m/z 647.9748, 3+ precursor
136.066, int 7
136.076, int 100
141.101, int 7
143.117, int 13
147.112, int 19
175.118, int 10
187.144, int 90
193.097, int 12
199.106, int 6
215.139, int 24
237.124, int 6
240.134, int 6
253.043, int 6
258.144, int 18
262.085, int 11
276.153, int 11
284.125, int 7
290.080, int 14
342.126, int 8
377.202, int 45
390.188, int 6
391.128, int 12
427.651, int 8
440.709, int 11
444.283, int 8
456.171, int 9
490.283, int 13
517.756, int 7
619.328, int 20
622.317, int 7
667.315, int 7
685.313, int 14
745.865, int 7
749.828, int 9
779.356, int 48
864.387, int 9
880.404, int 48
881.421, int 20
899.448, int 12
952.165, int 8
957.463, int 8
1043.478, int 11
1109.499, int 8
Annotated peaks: 136.076: immonium Y; 147.112: y1; 187.144: a2; 199.106: int. TP; 215.139: b2; 258.144: y2-18; 262.085: int. TC[Carbamidomethyl]; 276.153: y2; 290.080: int. C[Carbamidomethyl]E; 342.126: int. PED; 377.202: y3; 390.188: y6^2; 391.128: int. TC[Carbamidomethyl]E; 440.709: y7^2; 444.283: b4; 456.171: int. PEDGG; 490.283: y4; 619.328: y5; 749.828: y13^2; 779.356: y6; 864.387: y15^2; 880.404: y7; 881.421: b9-18; 899.448: b9; 1043.478: y8
Sequence: TIKTPEDGGYTC[Carbamidomethyl]EITEK
How sure: confident, 99%
Chemical formula: C82H132N20O32S | Precursor mass error: -0.6 ppm | Backbone bonds with an ion: 10 of 16 | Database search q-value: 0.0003 | Protein match: Microtubule-associated protein 1B (Map1b, P14873) | Residues: 1925-1941 | Taxon: Mus musculus

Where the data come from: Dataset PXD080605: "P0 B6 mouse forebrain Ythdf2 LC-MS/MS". Organism(s): Mus musculus. Recorded for this sample: strain: C57BL/6; material: forebrain; time: postnatal day 0; genotype: wild type; treatment: Ythdf2 antibody pull-down; extract: co-immunoprecipitation, in-gel digest. The protease here was trypsin. Setup: Q Exactive Plus, HCD.